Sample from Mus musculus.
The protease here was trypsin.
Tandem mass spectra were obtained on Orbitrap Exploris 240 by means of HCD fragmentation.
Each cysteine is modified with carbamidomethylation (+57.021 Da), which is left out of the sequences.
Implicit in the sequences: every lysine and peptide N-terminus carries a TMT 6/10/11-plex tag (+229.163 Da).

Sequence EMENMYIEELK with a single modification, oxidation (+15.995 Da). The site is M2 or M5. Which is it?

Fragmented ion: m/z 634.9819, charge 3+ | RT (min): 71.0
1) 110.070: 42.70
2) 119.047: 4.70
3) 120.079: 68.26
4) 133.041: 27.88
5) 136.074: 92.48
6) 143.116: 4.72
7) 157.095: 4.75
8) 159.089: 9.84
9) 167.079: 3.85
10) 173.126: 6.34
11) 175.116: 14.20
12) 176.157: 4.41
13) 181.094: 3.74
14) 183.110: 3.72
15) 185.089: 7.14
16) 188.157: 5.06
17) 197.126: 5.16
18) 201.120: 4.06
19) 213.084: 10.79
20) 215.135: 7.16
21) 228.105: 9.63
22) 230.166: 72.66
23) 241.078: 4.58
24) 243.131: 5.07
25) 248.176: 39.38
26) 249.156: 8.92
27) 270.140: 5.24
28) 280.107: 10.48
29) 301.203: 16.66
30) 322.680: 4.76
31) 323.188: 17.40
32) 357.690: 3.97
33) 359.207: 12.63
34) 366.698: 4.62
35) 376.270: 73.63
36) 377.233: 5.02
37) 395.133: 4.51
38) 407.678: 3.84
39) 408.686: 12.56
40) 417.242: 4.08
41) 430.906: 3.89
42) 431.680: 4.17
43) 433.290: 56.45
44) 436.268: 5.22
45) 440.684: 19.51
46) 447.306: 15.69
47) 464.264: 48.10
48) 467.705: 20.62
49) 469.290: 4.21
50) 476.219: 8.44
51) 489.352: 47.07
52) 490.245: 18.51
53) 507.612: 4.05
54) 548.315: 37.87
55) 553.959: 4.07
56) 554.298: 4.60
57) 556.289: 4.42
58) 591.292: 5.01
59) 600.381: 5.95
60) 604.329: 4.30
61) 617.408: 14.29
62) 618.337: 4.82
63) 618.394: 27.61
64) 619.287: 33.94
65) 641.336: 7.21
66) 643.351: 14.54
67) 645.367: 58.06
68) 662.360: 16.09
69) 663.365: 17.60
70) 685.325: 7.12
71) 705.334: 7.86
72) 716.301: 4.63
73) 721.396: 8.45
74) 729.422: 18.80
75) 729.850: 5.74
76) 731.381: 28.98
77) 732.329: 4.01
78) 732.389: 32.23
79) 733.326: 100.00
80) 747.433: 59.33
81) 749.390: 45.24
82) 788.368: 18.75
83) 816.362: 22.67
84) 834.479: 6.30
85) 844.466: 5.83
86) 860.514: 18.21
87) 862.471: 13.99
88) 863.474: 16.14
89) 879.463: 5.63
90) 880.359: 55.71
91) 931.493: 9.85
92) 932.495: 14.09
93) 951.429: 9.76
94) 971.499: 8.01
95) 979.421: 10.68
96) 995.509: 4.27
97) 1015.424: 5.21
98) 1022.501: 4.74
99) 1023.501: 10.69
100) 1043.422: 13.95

With the modification at M5, the peptide reads EMENM(+15.99)YIEELK. The ion evidence from b2 at 490.245, b3 at 619.287 and b4 at 733.326 matches a modified M5 and not a modification on M2.

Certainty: 99%
Assignments:
| m/z | ion |
|---|---|
| 376.270 | y1 |
| 489.352 | y2 |
| 618.394 | y3 |
| 747.433 | y4 |
| 860.514 | y5 |
| 359.207 | b1 |
| 490.245 | b2 |
| 619.287 | b3 |
| 733.326 | b4 |
| 880.359 | b5 |
| 1043.422 | b6 |
| 600.381 | y3-H2O |
| 729.422 | y4-H2O |
| 716.301 | b4-NH3 |
| 816.362 | b5-CH4SO |
| 979.421 | b6-CH4SO |
| 591.292 | a3 |
| 705.334 | a4 |
| 1015.424 | a6 |
| 136.074 | imm Y |
| 230.166 | intact tag |